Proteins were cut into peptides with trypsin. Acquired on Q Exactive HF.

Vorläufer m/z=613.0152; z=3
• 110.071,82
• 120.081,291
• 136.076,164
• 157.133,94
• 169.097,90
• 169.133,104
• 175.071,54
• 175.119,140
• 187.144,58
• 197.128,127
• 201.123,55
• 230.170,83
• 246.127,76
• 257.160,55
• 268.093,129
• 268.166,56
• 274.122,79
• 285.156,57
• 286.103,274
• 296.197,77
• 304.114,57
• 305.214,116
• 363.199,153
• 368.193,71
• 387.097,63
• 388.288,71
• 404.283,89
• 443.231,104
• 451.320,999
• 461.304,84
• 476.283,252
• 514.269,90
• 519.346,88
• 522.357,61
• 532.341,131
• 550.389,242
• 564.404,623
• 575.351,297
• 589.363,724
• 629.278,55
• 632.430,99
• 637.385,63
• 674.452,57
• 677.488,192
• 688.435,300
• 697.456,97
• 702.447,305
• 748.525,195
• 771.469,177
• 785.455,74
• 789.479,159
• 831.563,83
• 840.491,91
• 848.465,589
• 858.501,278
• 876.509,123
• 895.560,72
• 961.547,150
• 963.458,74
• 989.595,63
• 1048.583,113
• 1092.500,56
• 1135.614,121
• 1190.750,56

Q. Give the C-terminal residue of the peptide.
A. That is lysine (K).

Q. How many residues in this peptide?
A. Length: 14 residues.

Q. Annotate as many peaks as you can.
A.
ion	m/z
y1+	451.320
y2+	564.404
y3+	677.488
y4+	748.525
y5+	895.560
y8+	1190.750
b3+	304.114
y5-CH4SO+	831.563
b3-H2O+	286.103
b6-H2O+	629.278
a2+	175.071
int. PVV	296.197
int. PVVM(+15.99)	443.231
int. PVVM(+15.99)A	514.269
cleaved tag	305.214

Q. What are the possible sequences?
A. DSTLTEPVVM(+15.99)ALLK(+304.21) (prob. 0.98)

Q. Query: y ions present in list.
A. y1, y2, y3, y4, y5 and y8.

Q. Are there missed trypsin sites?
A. Zero missed sites.

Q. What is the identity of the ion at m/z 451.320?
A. m/z 451.320 is identified as y1+, representing the last residue (K), charge 1+.

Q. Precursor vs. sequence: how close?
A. The m/z should be 613.0152 in theory, so the error is -0.1 ppm.